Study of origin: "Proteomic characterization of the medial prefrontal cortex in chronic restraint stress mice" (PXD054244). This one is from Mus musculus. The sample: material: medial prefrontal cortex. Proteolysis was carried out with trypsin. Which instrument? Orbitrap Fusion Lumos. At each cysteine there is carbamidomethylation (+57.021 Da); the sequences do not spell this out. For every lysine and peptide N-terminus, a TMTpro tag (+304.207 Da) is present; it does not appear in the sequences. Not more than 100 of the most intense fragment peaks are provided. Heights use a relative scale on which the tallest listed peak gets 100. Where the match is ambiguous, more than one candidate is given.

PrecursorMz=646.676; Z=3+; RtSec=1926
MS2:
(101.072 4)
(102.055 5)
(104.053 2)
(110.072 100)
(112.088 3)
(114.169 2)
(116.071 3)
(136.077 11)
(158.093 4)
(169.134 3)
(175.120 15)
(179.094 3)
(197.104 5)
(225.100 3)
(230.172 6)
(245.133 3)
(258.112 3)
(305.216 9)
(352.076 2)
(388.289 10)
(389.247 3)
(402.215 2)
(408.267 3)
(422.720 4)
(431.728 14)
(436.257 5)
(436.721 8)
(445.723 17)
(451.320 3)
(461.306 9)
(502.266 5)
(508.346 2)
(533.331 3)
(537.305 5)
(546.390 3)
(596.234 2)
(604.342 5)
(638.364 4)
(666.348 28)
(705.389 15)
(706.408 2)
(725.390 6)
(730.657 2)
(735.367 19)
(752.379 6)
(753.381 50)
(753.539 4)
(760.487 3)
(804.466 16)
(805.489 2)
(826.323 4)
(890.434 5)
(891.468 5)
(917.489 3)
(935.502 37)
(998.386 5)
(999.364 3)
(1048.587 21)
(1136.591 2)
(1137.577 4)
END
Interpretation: MTESHLMVTSQTLR
ID confidence: very strong
Formula: C75[13C]7H141N21[15N]2O26S2 | Monoisotopic mass: 1937.0035 Da | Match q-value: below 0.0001 | Observed mass: 1937.006 Da
Matched peaks:
y1 175.120
y5 604.342
y6 705.389
y7 804.466
y8 935.502
y9 1048.587
b1 436.257
b2 537.305
b3 666.348
b4 753.381
b5 890.434
b5^2 445.723
b6^2 502.266
y1-17 158.093
y8-18 917.489
b4-18 735.367
b5-18^2 436.721
a4 725.390
internal SH-28 197.104
internal SH 225.100
internal LM 245.133
immonium Q 101.072
immonium E 102.055
immonium M 104.053
immonium H 110.072
immonium R-17 112.088
intact tag 305.216